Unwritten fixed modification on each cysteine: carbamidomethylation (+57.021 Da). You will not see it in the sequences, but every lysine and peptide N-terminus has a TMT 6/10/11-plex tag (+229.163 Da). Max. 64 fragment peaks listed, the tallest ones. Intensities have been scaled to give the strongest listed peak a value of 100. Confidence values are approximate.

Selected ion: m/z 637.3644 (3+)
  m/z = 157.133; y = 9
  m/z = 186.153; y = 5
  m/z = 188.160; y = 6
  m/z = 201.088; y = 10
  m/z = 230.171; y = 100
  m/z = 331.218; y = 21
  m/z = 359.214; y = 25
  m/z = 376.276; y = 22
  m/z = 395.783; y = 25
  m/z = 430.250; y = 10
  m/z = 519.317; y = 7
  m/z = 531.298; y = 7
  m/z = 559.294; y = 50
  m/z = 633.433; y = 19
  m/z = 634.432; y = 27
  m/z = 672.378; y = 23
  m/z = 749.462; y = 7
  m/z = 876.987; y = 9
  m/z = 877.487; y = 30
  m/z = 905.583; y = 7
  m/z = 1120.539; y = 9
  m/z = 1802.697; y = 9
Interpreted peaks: y1 +K 376.28, y3^2+ +GK 395.78, y4 +D 905.58, b1 +E 359.21, b2 +A 430.25, b3 +E 559.29, b4 +I 672.38, b8 1120.54, a1 331.22, a3 531.30, internal AE 201.09, cleaved tag 230.17
Putative peptide: EAEITTMDGKK
Probability: 0.99
PTMs: only the fixed ones
Calculated monoisotopic mass: 1909.0799 Da
Precursor mass error: -4.5 ppm
Explained intensity: 71%
Bonds covered: 7 of 10
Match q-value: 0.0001
Protein match: Fatty acid-binding protein 10-A, liver basic (fabp10a, Q9I8L5)
Location: 68-78
Species: Danio rerio
Measured neutral mass: 1909.071 Da
Order taken from the database: T5-M7, G9-K10

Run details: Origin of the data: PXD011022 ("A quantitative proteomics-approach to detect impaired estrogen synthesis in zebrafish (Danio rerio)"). The sample derives from Danio rerio. The sample: material: liver; time: 21 days exposure. Digestion protease: trypsin. Analysis was carried out on Q Exactive.